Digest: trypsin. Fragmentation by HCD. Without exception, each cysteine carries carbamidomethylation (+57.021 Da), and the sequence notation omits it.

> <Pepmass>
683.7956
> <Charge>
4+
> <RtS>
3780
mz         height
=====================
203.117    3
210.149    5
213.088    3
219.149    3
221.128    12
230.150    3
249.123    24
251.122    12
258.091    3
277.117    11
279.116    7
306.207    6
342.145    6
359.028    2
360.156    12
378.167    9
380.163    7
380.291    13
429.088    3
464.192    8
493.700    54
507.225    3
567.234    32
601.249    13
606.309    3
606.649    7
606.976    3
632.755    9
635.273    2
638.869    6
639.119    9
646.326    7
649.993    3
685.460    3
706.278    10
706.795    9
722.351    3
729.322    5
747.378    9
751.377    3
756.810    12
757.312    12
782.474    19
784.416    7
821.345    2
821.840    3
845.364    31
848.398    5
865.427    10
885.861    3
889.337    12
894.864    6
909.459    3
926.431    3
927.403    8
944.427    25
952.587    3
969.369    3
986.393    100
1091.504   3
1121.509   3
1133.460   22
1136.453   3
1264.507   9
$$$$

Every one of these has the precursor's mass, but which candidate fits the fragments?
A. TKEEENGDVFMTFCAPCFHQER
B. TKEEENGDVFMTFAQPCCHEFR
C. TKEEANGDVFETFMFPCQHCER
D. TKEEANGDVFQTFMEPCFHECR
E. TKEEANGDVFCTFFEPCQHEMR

C

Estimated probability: 0.99
Annotated peaks: 221.128 internal TF-CO; 230.150 b2; 249.123 internal TF; 251.122 internal FM-CO; 258.091 internal PC; 277.117 internal FE; 279.116 internal FM; 360.156 internal FET-H2O; 378.167 internal FET; 380.163 internal TFM; 464.192 y3; 493.700 y7++; 567.234 y8++; 601.249 y4; 632.755 y9++; 706.278 y10++; 729.322 y5; 756.810 y11++; 757.312 y11++ M+1; 821.345 y12++; 821.840 y12++ M+1; 845.364 b8; 885.861 y13-H2O++; 889.337 y6; 894.864 y13++; 926.431 b9-H2O; 927.403 b9-NH3; 944.427 b9; 969.369 y7-NH3; 986.393 y7; 1091.504 b10; 1133.460 y8; 1264.507 y9